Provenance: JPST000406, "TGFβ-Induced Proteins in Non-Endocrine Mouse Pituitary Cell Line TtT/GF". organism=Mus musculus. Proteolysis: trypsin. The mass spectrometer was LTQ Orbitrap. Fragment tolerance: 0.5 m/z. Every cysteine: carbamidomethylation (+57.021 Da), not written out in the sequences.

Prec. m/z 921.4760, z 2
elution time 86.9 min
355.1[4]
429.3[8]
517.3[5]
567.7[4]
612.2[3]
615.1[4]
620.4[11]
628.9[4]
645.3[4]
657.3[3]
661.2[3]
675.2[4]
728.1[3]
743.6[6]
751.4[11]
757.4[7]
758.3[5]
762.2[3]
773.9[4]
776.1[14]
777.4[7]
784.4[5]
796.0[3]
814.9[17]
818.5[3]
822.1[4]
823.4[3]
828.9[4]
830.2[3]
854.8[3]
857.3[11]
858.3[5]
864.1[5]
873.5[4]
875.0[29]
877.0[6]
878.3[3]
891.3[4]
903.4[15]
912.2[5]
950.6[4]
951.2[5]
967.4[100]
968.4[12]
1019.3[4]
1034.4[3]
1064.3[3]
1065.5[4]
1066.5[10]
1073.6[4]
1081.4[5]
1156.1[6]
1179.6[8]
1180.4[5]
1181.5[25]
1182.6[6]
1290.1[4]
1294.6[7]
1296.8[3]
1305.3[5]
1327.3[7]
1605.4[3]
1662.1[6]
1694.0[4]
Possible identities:
#1 MESAELDVPIQSIFTR[Label:13C(6)] (99%)
Mods: a heavy SILAC label on R16; Calculated monoisotopic mass: 1840.9336 Da; Mass error: +2.1 ppm; Explained intensity: 48%; Cleavages seen: 5 of 15; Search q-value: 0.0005; Protein match: Thrombospondin-1 (Thbs1, P35441); Residues: 174-189; Precursor neutral mass: 1840.937 Da
Explained peaks: 757.4 [y6], 967.4 [y8], 1066.5 [y9], 1181.5 [y10], 1294.6 [y11], 661.2 [b6], 776.1 [b7], 875.0 [b8], 612.2 [y5-NH3], 950.6 [y8-NH3], 857.3 [b8-H2O], 858.3 [b8-H2O 13C], 968.4 [y8 13C], 1182.6 [y10 13C]